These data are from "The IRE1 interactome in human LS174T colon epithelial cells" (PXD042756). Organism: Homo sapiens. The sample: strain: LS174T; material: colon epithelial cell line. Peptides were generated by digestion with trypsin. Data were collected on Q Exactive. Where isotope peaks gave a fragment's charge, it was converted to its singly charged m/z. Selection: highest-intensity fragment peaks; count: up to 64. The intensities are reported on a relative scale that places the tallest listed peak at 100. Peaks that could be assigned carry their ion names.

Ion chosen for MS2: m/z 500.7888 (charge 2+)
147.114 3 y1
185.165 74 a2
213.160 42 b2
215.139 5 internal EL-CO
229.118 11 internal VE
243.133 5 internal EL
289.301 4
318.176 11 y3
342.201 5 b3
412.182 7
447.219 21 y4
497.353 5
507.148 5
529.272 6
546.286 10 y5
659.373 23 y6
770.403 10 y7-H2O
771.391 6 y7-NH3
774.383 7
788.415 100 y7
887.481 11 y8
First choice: IVELVENGK
Estimated probability: 0.99
Elemental formula: C44H77N11O15
Theoretical neutral mass: 999.5601 Da
Mass error: +3.0 ppm
Backbone bonds with an ion: 7 of 8
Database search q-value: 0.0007
Species: Homo sapiens